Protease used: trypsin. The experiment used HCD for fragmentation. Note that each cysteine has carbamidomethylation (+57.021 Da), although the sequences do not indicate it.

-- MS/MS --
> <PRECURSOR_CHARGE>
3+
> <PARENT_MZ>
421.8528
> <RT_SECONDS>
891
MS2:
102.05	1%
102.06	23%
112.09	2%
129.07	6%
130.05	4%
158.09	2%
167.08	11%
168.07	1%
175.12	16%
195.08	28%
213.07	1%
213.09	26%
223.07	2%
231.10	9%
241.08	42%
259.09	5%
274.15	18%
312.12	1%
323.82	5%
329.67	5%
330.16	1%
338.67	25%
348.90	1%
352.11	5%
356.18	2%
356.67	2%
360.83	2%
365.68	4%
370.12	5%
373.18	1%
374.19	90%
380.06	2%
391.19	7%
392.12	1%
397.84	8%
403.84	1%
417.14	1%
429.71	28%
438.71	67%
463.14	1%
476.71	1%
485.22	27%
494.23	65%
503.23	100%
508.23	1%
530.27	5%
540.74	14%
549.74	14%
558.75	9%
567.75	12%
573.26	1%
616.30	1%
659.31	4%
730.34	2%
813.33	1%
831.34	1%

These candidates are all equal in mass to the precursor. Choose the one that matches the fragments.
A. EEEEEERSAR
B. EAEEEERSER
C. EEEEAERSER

EEEEAERSER, listed as C. b and y ions that find a matching peak: 6 for A, 5 for B and 9 for C.

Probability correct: 99%
Assignments: y8²⁺ = 503.23 | y6²⁺ = 374.19 | y7²⁺ = 438.71 | y8-H2O²⁺ = 494.23 | b2-H2O = 241.08 | y7-H2O²⁺ = 429.71 | y5²⁺ = 338.67 | a1 = 102.06 | y4²⁺ = 274.15 | y1 = 175.12 | y9²⁺ = 567.75 | a2 = 231.10 | y9-H2O²⁺ = 558.75 | y3 = 391.19 | b3-H2O = 370.12 | b2 = 259.09 | y4-NH3 = 530.27 | y5-H2O²⁺ = 329.67 | y6-NH3²⁺ = 365.68 | y5-NH3 = 659.31 | R-NH3 immonium = 112.09 | y6-NH3 = 730.34 | y1-NH3 = 158.09 | y5-NH3²⁺ = 330.16